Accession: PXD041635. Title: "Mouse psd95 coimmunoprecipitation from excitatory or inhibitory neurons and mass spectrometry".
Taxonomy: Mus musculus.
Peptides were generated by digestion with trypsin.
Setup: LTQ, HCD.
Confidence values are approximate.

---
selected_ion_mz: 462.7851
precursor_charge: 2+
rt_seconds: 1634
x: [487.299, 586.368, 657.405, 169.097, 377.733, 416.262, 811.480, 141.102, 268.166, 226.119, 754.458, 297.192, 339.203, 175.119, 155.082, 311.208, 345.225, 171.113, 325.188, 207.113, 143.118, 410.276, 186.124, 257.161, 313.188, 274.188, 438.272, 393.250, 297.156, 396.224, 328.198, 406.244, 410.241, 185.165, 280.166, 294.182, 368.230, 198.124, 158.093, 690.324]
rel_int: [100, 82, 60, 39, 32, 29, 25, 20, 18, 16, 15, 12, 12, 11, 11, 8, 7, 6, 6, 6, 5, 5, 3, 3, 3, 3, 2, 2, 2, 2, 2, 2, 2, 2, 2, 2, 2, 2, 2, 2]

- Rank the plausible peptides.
  - LGPAVAAAVR, almost certain

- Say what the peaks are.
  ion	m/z
y5	487.299
y6	586.368
y7	657.405
int(PA)	169.097
y8^2	377.733
y4	416.262
y9	811.480
int(PA-CO)	141.102
b3	268.166
int(GPA)	226.119
y8	754.458
b4	339.203
y1	175.119
int(GP)	155.082
a4	311.208
y3	345.225
b2	171.113
int(GPAV)	325.188
a2	143.118
a5	410.276
y2-NH3	257.161
int(AVAA)	313.188
y2	274.188
b5	438.272
y3-NH3	328.198
y9^2	406.244
int(PAVAA)	410.241
y1-NH3	158.093

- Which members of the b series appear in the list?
  b2, b3, b4 and b5.

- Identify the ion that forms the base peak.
  What appears at m/z 487.299 is y5, namely the last 5 residues (AAAVR), charge 1+.

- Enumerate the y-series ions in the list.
  y1, y2, y3, y4, y5, y6, y7, y8 and y9.

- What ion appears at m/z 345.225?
  The ion y3 gives the peak at m/z 345.225; it corresponds to the last 3 residues (AVR), charge 1+.